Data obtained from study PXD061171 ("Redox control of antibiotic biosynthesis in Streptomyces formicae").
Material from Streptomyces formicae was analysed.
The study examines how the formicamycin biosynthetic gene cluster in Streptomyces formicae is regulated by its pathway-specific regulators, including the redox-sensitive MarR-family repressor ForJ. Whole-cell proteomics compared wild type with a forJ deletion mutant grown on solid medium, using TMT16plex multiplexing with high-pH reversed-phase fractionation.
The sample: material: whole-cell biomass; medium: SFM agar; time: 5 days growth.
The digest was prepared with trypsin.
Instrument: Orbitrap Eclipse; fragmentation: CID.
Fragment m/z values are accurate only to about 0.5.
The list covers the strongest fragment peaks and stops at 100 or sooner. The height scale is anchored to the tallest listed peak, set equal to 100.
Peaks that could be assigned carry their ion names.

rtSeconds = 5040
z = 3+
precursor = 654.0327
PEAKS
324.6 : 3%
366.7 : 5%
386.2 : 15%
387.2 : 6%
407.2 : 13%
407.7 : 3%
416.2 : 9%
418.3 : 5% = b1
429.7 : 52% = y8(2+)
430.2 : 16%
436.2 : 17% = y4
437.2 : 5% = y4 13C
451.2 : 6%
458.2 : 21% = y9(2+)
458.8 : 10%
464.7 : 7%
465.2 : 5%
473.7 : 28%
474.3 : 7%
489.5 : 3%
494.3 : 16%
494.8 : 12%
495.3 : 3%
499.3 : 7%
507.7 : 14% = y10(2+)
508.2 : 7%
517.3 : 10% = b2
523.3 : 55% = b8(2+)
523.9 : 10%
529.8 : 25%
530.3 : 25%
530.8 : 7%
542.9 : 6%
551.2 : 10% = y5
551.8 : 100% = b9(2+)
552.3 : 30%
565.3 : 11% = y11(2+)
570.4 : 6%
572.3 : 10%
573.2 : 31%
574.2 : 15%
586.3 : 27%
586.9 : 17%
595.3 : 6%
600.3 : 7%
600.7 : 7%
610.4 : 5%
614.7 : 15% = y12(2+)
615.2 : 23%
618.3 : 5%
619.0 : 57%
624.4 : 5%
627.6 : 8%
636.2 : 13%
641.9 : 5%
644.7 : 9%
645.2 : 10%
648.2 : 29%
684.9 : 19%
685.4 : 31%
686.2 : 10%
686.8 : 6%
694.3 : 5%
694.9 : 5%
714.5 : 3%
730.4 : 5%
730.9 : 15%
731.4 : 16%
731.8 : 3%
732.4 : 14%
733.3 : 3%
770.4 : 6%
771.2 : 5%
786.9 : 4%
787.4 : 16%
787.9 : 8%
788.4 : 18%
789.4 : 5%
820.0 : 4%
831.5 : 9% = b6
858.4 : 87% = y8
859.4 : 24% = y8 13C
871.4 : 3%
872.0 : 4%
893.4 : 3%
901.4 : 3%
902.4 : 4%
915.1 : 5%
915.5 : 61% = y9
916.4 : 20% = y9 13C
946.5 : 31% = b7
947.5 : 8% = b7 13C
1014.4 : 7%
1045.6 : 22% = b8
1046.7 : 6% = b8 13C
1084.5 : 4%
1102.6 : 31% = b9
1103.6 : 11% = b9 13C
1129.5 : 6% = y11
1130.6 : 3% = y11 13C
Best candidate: (tmtpro)-LVGGTVDVGPLPDGGFR, probability 0.99
Modifications: a TMTpro tag on the N-terminus
Calculated mass: 1959.0750 Da
Share of listed intensity explained: 44%
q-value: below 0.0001
Order not fixed by the main ion series: G3-T5, P10-P12, G14-R17